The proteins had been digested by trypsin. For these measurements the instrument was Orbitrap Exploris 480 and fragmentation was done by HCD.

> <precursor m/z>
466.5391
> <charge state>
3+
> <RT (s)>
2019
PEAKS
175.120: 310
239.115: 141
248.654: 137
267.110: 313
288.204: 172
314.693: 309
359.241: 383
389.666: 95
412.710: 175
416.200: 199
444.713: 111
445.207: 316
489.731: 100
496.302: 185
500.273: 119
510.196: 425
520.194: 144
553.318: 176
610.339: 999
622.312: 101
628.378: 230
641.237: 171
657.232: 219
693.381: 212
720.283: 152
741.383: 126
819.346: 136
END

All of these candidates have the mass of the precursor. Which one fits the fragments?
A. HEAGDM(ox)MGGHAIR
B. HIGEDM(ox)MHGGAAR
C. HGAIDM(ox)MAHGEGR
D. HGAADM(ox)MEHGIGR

A, HEAGDM(ox)MGGHAIR.

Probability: 90%
Not ruled out: HEAGDMM(ox)GGHAIR (5%)
Matched peaks (best match):
y1 175.120
y2 288.204
y3 359.241
y4 496.302
y4^2 248.654
y5 553.318
y6 610.339
y7 741.383
y8^2 444.713
b2 267.110
b5 510.196
b6 657.232
b10^2 520.194
a2 239.115
precursor-64^3 445.207